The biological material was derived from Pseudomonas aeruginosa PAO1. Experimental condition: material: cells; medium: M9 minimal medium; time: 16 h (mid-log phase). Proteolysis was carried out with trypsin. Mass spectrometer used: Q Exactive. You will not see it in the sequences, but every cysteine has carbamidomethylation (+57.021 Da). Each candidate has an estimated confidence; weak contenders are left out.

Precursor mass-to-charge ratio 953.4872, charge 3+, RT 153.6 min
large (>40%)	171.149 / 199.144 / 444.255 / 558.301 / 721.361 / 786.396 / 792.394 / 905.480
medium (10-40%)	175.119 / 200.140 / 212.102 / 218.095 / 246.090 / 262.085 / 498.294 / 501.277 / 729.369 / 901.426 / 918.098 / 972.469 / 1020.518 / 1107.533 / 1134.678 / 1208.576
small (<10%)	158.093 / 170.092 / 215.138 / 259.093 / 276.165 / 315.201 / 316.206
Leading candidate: VVIDAKPLQGLEEEETSDLAYNPATR (confidence 99%)
Modified residues: none
Theoretical neutral mass: 2857.4345 Da
Mass error: +1.8 ppm
Intensity explained: 76%
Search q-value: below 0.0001
Protein's organism: Pseudomonas aeruginosa
Precursor neutral mass: 2857.440 Da
Annotated peaks: 792.39 y7, 721.36 y6, 444.26 y4, 558.30 y5, 199.14 b2, 905.48 y8, 171.15 a2, 1107.53 y10, 1208.58 y11, 1020.52 y9, 175.12 y1, 498.29 b5, 1134.68 b11, 212.10 internal-NP, 200.14 internal-AK, 259.09 internal-EE, 276.17 y2, 158.09 y1-NH3